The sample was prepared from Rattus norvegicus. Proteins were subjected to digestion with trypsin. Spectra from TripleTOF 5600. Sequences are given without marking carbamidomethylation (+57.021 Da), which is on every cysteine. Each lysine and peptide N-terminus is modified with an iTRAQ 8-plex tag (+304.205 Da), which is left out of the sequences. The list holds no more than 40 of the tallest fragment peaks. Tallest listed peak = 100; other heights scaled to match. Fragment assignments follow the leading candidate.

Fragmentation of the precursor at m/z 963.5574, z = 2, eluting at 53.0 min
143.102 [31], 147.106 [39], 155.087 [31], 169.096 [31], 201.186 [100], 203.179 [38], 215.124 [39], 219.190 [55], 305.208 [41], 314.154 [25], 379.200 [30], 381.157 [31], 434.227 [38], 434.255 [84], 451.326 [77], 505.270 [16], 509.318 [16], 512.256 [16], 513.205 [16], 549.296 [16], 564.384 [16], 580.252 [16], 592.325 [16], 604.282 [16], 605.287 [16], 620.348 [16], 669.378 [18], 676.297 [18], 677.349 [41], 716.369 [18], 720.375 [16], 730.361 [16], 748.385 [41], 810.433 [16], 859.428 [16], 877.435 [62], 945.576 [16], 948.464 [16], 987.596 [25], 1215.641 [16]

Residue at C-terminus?
That is lysine (K).

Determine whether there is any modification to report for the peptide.
Negative.

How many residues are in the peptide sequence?
Peptide length = 12 residues.

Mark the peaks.
451.326 [y1+], 434.255 [b1+], 677.349 [b3+], 748.385 [b4+], 877.435 [b5+], 948.464 [b6+], 859.428 [b5-H2O+], 592.325 [a2+], 305.208 [whole tag]

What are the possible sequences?
EWGAEALTSLIK - 99%

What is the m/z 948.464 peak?
m/z 948.464 is labelled b6+, which refers to the first 6 residues (EWGAEA), charge 1+.